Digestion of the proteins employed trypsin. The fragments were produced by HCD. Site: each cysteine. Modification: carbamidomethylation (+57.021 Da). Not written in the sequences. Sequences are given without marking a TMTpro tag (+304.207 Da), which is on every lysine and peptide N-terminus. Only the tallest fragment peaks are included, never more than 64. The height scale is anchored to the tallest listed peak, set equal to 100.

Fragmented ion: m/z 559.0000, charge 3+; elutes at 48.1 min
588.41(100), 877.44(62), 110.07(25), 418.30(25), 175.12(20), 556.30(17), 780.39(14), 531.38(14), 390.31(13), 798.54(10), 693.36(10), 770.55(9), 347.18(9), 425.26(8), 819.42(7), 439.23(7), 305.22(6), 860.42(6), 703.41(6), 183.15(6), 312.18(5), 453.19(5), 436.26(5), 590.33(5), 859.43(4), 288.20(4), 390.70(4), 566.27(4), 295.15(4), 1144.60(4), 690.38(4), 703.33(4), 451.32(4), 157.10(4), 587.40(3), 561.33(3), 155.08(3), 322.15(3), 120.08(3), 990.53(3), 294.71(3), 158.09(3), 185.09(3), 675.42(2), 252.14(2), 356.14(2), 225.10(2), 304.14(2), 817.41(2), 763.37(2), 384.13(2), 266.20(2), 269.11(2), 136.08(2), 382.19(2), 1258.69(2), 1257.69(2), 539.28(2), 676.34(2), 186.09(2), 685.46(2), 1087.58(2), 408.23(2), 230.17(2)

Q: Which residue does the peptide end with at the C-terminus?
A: R, arginine.

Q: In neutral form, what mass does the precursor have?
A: 1673.978 Da, found by subtracting 1.00728 from the m/z and multiplying the difference by 3.

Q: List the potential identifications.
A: ILGPIPSHMIHR
Match probability: 0.99
Alternative assignments: n/a

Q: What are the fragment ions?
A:
m/z 110.07: imm. H
m/z 155.08: GP internal
m/z 157.10: PS-CO internal
m/z 158.09: y1-NH3
m/z 175.12: y1
m/z 185.09: PS internal
m/z 225.10: SH internal
m/z 269.11: HM internal
m/z 295.15: y2-NH3
m/z 304.14: PSH-H2O internal
m/z 305.22: whole tag
m/z 312.18: y2
m/z 322.15: PSH internal
m/z 347.18: y5^2
m/z 356.14: SHM internal
m/z 382.19: y6-NH3^2
m/z 390.31: a1
m/z 390.70: y6^2
m/z 408.23: y3-NH3
m/z 418.30: b1
m/z 425.26: y3
m/z 439.23: y7^2
m/z 453.19: PSHM internal
m/z 531.38: b2
m/z 539.28: y4-NH3
m/z 556.30: y4
m/z 566.27: PSHMI internal
m/z 588.41: b3
m/z 676.34: y5-NH3
m/z 685.46: b4
m/z 693.36: y5
m/z 703.33: PSHMIH internal
m/z 763.37: y6-NH3
m/z 770.55: a5
m/z 780.39: y6
m/z 798.54: b5
m/z 859.43: y7-H2O
m/z 860.42: y7-NH3
m/z 877.44: y7
m/z 990.53: y8
m/z 1087.58: y9
m/z 1144.60: y10
m/z 1257.69: y11
m/z 1258.69: y11+i